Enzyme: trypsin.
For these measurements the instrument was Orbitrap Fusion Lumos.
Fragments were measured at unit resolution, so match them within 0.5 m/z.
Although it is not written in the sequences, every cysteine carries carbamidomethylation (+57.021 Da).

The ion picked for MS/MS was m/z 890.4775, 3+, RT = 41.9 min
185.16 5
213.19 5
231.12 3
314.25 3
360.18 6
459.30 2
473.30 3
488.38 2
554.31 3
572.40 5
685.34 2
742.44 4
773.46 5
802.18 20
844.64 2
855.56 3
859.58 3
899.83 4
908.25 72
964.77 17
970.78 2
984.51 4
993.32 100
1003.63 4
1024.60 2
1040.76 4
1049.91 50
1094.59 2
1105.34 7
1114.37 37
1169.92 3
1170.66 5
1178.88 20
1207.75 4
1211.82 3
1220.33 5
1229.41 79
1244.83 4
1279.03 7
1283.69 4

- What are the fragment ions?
  213.19 is b2, 314.25 is b3, 488.38 is y4, 554.31 is b5-H2O, 572.40 is b5, 685.34 is b6, 742.44 is b7, 773.46 is y7, 802.18 is y15++, 855.56 is b8, 859.58 is y16++, 908.25 is y17++, 964.77 is y18++, 993.32 is y19++, 1003.63 is y9, 1040.76 is y20-H2O++, 1049.91 is y20++, 1114.37 is y21++, 1170.66 is y11-NH3, 1178.88 is y22++, 1220.33 is y23-H2O++, 1229.41 is y23++, 1244.83 is y12

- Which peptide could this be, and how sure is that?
  IVTEEIGLPDAMRGALTEGVETLVR
Conf.: confident, 99%

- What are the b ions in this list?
  b2, b3, b5, b6, b7 and b8.

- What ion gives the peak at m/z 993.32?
  The identity of the m/z 993.32 peak is y19++: the last 19 residues (GLPDAMRGALTEGVETLVR), charge 2+.

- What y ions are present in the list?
  y4, y7, y9, y12, y15, y16, y17, y18, y19, y20, y21, y22 and y23.

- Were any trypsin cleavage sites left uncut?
  1; cleavage was missed after R13.